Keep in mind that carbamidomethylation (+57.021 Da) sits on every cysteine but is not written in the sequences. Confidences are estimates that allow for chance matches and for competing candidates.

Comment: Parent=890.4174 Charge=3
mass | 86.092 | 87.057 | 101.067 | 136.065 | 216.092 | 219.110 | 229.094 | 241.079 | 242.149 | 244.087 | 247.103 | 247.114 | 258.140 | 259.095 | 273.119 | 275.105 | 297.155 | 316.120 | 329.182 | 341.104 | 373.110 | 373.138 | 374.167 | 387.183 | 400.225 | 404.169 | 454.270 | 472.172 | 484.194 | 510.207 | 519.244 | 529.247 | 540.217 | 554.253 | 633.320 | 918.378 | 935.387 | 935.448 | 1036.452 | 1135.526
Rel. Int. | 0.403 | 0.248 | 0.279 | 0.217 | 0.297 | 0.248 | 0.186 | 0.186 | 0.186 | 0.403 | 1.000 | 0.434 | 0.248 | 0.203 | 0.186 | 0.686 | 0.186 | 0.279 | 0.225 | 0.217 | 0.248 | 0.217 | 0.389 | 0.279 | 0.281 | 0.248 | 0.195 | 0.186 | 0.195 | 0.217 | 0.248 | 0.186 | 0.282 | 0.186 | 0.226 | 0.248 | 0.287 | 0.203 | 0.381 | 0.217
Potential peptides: no peptide assigned
Measured neutral mass: 2668.230 Da

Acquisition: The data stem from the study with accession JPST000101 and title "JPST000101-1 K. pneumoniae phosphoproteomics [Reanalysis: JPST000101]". The sample material stems from Klebsiella pneumoniae. Recorded for this sample: extract: phosphopeptide enrichment. Proteins were digested with trypsin. Instrument of acquisition: TripleTOF 5600.